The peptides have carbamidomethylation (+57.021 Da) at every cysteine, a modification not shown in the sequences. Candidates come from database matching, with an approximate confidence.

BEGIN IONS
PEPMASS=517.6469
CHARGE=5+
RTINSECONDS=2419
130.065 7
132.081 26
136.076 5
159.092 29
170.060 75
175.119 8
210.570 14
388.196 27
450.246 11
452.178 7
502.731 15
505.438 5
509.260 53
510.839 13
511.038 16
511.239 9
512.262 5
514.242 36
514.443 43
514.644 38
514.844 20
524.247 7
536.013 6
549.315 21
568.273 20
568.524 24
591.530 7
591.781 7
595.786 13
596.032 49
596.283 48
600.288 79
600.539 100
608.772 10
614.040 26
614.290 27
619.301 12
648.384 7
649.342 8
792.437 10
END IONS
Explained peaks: y1 175.119 | y5++ 388.196 | y7++ 502.731 | y9++ 608.772 | y14+++ 619.301 | b4 600.288 | p-NH3^5 514.242 | imm. W 159.092 | p-NH3^5 isotope 514.443 | p-NH3^5 2nd isotope 514.644 | p-NH3^5 3rd isotope 514.844
Match: WQEREPTRVWPDNDWERER (0.90)
Modified residues: none
Monoisotopic mass: 2583.2003 Da
Error: -0.9 ppm
Backbone bonds with an ion: 6 of 18
Taxon: Homo sapiens
Precursor neutral mass: 2583.198 Da
Residues the ladder does not order: W1-R4, P6-W10, P11-D12, N13-D14, W15-E18

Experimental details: The sample material stems from Homo sapiens. Recorded for this sample: strain: U2OS; material: cells; method: Q Exactive HF; fraction: F3. Digestion was done with trypsin. Fragmented by HCD.